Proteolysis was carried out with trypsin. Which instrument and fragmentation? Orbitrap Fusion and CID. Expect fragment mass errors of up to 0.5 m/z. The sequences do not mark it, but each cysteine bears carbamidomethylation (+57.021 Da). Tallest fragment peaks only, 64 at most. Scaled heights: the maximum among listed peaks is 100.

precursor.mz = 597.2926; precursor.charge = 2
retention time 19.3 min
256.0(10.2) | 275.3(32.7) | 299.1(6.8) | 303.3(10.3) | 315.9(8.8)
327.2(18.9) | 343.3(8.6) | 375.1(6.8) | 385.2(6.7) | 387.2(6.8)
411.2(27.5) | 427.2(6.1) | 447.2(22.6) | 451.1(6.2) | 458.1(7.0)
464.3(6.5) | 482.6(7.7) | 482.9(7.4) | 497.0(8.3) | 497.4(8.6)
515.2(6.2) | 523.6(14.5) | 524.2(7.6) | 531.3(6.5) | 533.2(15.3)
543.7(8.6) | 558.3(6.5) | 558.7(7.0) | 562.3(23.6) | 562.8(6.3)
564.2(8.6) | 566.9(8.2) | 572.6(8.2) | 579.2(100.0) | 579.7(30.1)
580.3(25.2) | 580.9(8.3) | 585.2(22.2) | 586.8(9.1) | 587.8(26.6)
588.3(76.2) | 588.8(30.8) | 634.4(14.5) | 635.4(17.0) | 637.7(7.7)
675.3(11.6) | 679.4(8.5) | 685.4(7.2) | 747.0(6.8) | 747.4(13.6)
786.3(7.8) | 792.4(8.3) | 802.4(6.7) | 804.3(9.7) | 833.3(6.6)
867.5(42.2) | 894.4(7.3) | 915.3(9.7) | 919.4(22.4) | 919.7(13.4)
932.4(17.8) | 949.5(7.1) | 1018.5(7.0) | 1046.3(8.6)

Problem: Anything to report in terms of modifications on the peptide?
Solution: No modification to report.

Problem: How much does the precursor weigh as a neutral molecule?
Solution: Neutral mass: 1192.571 Da; formula: (m/z − 1.00728) × 2.

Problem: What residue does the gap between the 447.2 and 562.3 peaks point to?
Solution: Observed difference: 115.1. Matching residue: aspartate (D). Residue mass: 115.0.

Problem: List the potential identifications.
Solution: FNQELDGDKK, probability 0.99

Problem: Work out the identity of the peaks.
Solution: 275.3: y(2) | 447.2: y(4) | 562.3: y(5) | 588.3: parent-H2O^2 | 675.3: y(6) | 747.4: b(6) | 804.3: y(7) or b(7) | 919.4: b(8) | 932.4: y(8) | 1046.3: y(9)

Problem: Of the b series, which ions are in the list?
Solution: b6 and b8.

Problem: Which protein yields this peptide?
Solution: EML-like second beta-propeller domain-containing protein (AB1Y20_022749, A0AB34JKH3), residues 689 to 698.

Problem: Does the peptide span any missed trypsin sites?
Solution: Total missed: 1 (after K9).

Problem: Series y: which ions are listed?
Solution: y2, y4, y5, y6, y8 and y9.